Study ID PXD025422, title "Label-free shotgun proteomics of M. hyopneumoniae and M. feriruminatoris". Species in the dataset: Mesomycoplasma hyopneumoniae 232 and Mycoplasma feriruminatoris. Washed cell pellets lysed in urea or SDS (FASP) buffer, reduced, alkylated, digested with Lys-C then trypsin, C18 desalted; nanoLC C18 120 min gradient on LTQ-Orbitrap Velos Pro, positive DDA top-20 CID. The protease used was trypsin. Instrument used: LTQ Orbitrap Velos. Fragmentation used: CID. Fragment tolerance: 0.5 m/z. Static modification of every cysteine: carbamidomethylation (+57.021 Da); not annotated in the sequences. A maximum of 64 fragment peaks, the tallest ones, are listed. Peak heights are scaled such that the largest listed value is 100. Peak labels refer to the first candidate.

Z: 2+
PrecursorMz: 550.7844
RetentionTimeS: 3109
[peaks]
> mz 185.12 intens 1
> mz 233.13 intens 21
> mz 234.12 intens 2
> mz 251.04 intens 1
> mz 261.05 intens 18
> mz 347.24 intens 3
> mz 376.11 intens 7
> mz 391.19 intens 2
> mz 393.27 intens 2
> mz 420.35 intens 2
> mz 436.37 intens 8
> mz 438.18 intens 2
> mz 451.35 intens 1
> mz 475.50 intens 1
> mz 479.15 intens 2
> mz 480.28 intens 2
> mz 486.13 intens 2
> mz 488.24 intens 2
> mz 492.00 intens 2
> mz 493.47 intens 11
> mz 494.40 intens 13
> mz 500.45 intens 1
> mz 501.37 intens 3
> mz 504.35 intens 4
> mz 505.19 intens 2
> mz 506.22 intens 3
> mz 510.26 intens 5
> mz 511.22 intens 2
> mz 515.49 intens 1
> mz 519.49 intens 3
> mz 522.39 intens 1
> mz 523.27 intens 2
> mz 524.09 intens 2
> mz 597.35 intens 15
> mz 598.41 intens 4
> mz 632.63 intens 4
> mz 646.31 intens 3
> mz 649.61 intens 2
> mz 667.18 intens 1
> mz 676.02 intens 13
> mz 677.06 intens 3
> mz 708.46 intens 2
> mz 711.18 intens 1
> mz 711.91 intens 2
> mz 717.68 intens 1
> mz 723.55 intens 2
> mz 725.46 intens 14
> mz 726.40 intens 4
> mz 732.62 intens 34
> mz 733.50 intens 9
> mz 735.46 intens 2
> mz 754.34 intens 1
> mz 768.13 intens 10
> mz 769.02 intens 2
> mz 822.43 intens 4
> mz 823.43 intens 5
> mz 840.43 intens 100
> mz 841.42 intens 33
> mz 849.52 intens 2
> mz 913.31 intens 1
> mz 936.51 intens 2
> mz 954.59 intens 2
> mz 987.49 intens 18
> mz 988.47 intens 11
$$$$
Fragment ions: 233.13 [a2]; 261.05 [b2]; 347.24 [y3]; 376.11 [b3]; 494.40 [y8++]; 504.35 [b4]; 510.26 [y4]; 511.22 [y4 isotope]; 597.35 [y5]; 598.41 [y5 isotope]; 725.46 [y6]; 822.43 [y7-H2O]; 823.43 [y7-NH3]; 840.43 [y7]; 841.42 [y7 isotope]; 936.51 [b8-H2O]; 987.49 [y8]; 988.47 [y8 isotope]
What it could be:
1. IFDQSYTVK (firm)
Error: -0.7 ppm; Intensity explained: 63%; Bonds covered: 6 of 8; Residues the ladder does not order: T7-K9